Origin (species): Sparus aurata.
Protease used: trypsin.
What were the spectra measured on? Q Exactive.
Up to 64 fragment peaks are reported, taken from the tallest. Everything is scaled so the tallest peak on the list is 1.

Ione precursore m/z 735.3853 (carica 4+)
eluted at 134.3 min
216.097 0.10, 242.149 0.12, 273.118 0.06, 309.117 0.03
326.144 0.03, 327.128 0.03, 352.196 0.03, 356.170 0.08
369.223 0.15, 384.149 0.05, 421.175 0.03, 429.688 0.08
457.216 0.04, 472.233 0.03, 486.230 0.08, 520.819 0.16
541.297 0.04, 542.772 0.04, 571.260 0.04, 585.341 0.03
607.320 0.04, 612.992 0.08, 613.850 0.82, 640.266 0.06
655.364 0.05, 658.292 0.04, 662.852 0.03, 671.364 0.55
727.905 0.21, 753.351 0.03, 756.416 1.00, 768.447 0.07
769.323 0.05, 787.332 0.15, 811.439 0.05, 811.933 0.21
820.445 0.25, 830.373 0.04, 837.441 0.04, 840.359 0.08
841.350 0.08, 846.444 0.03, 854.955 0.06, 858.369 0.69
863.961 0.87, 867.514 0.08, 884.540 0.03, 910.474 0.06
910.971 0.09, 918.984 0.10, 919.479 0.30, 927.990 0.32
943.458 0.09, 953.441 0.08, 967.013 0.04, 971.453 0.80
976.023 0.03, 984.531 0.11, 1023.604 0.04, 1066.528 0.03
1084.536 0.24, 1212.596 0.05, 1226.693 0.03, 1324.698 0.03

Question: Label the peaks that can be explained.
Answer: [(216.097, "internal TN"), (242.149, "internal LQ"), (273.118, "internal SQG"), (352.196, "y3-NH3"), (356.170, "b3"), (369.223, "y3"), (421.175, "b8-NH3(2+)"), (429.688, "b8(2+)"), (457.216, "b4"), (486.230, "b9(2+)"), (520.819, "y9(2+)"), (542.772, "b10(2+)"), (571.260, "b5"), (585.341, "y10(2+)"), (613.850, "y11(2+)"), (655.364, "y5-NH3"), (658.292, "b6"), (662.852, "y12-NH3(2+)"), (671.364, "y12(2+)"), (727.905, "y13(2+)"), (756.416, "y14(2+)"), (768.447, "y6-NH3"), (769.323, "b7-H2O"), (787.332, "b7"), (811.439, "y15-H2O(2+)"), (811.933, "y15-NH3(2+)"), (820.445, "y15(2+)"), (830.373, "a8"), (840.359, "b8-H2O"), (841.350, "b8-NH3"), (854.955, "y16-H2O(2+)"), (858.369, "b8"), (863.961, "y16(2+)"), (867.514, "y7-NH3"), (884.540, "y7"), (918.984, "y17-H2O(2+)"), (919.479, "y17-NH3(2+)"), (927.990, "y17(2+)"), (943.458, "a9"), (953.441, "b9-H2O"), (971.453, "b9"), (976.023, "y18-NH3(2+)"), (984.531, "y18(2+)"), (1023.604, "y9-NH3"), (1066.528, "b10-H2O"), (1084.536, "b10"), (1212.596, "b11"), (1226.693, "y11"), (1324.698, "y12-NH3")]

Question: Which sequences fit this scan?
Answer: FAHTNSEALLQSQGIDGEGVVLFRPPR
Match probability: 99%

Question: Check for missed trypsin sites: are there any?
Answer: Zero missed sites.

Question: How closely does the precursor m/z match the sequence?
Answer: We calculate m/z 735.3847, so the error is +0.8 ppm.

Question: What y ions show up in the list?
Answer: y3, y7, y9, y10, y11, y12, y13, y14, y15, y16, y17 and y18.